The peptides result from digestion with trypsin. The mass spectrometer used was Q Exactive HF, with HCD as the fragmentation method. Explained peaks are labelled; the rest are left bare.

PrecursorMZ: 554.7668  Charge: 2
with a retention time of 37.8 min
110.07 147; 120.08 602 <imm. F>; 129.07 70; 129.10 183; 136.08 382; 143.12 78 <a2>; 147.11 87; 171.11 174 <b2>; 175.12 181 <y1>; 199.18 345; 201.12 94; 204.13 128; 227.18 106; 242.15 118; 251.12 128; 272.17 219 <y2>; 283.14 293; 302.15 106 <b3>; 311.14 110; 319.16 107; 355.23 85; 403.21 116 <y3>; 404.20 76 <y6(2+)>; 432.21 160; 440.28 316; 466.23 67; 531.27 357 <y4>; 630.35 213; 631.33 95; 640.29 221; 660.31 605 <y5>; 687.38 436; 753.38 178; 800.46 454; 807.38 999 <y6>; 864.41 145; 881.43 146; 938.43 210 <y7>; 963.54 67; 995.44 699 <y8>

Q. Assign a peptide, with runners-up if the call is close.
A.
  LGMFEQMPR [99%]

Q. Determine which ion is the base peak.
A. The identity of the m/z 807.38 peak is y6: the last 6 residues (FEQMPR), charge 1+.

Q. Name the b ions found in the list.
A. b2 and b3.

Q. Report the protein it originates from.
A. Amine oxidase (F2P81_014458, A0A6A4SJ03), residues 1461 to 1469; number of other genes with the same peptide: 1.

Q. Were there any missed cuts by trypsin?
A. None present.